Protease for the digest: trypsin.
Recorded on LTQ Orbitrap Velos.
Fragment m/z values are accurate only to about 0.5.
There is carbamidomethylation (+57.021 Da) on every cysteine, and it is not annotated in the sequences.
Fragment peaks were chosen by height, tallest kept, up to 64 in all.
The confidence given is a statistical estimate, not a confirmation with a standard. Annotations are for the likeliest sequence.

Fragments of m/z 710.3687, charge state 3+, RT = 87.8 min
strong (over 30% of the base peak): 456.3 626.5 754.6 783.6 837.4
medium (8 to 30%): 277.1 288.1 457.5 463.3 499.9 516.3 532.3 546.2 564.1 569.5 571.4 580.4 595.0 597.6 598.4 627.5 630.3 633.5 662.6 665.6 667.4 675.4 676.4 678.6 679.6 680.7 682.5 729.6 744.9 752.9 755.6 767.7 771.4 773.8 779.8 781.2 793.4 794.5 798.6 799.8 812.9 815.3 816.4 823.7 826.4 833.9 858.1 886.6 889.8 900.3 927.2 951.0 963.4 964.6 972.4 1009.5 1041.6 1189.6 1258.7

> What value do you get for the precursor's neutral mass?
Neutral mass: 2128.084 Da; formula: (m/z − 1.00728) × 3.

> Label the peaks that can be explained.
288.1 [y2 +LR], 456.3 [y4 +PA], 569.5 [y5 +L], 626.5 [y6 +G], 754.6 [y7 +Q], 783.6 [y14^2], 833.9 [y15^2 +T], 972.4 [y17^2 +YI], 463.3 [b4], 798.6 [b7 +TFS], 1189.6 [b10 +DFE], 781.2 [b14^2], 837.4 [b15^2 +L], 1258.7 [b11-H2O], 679.6 [b12-H2O^2], 457.5 [y4+i], 755.6 [y7+i]

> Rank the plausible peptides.
SVYITFSDFESVQGLPALR, 0.99

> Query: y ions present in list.
y2, y4, y5, y6, y7, y14, y15 and y17.

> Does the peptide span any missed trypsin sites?
None present.

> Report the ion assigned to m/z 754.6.
That peak, m/z 754.6, is y7: the last 7 residues (QGLPALR), charge 1+.